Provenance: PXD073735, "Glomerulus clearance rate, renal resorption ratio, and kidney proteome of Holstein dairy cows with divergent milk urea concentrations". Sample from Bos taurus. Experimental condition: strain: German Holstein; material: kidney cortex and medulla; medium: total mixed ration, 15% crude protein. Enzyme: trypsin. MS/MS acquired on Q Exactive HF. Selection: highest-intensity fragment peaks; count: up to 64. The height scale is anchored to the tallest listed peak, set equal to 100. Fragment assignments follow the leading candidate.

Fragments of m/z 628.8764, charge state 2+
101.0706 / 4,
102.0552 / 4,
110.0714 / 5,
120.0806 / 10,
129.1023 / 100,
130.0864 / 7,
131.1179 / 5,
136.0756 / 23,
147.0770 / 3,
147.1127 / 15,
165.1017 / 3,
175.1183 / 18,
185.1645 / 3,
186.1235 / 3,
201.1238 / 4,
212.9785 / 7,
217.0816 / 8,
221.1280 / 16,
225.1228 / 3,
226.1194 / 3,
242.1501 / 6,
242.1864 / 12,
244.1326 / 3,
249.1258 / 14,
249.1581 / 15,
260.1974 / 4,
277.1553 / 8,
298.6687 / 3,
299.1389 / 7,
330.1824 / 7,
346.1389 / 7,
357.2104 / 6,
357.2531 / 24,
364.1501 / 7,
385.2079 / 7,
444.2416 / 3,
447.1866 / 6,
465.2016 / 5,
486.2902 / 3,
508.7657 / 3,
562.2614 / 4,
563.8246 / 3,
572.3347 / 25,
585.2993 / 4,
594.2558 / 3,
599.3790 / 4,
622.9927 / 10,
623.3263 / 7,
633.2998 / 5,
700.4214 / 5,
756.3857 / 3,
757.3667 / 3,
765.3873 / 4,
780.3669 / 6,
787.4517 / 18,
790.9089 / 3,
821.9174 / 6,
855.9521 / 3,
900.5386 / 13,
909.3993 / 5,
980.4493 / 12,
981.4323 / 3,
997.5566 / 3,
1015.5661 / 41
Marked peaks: 129.10 is y1-H2O | 1015.57 is y9 | 572.33 is y10++ | 357.25 is y3 | 787.45 is y7 | 147.11 is y1 | 900.54 is y8 | 242.19 is b2 | 130.09 is y1-NH3 | 357.21 is b3 | 700.42 is y6 | 102.06 is imm E | 599.38 is y5 | 260.20 is y2 | 997.56 is b9 | 563.82 is y10-NH3++ | 444.24 is int(KDIS) | 486.29 is y4
Best match: LKDISTLEPLK (tentative); IKDLSTIEPLK (tentative)
Neutral mass: 1255.738 Da
Probable co-eluting peptide: YLAEFATGNDR/2 at m/z 628.80, with 175.12 is y1 | 277.16 is b2 | 562.26 is y5 | 780.37 is y7 | 909.40 is y8 | 980.45 is y9